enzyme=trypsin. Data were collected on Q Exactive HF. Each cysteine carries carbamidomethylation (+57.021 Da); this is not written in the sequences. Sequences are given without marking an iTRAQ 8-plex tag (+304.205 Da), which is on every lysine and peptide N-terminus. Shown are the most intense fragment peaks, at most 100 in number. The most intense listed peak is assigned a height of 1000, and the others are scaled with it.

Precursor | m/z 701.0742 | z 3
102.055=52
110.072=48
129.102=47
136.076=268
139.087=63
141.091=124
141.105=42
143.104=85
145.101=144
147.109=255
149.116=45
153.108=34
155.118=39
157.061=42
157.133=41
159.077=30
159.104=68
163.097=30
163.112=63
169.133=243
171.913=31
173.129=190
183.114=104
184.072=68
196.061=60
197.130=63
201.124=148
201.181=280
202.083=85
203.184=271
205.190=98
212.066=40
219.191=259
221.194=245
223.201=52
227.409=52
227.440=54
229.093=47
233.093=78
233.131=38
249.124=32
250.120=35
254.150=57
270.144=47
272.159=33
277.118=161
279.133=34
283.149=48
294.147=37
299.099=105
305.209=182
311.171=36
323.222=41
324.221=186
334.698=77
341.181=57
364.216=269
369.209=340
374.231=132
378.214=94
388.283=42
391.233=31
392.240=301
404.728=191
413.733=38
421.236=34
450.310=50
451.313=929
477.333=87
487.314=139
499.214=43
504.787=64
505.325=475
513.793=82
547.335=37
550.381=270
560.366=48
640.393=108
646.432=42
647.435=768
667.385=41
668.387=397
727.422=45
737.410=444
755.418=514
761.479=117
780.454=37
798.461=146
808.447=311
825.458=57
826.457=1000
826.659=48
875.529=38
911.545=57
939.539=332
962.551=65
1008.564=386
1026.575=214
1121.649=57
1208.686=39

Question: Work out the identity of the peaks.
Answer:
136.076 immonium Y
159.077 int SA
173.129 int IS-CO
183.114 int IS-H2O
201.124 int IS
229.093 int NN
254.150 int SAI-H2O
272.159 int SAI
305.209 whole tag
311.171 int NPV
324.221 y3++
392.240 b1+
451.313 y1+
477.333 a2+
487.314 b2-H2O+
505.325 b2+
550.381 y2+
640.393 a3+
647.435 y3+
668.387 b3+
727.422 a4+
737.410 b4-H2O+
755.418 b4+
761.479 y4+
798.461 a5+
808.447 b5-H2O+
826.457 b5+
911.545 a6+
939.539 b6+
962.551 y6+
1008.564 b7-H2O+
1026.575 b7+
1121.649 b8-H2O+
1208.686 b9-H2O+

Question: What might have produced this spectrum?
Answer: SLYSAISLSNNPVK (prob. 99%)

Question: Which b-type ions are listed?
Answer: b1, b2, b3, b4, b5, b6 and b7.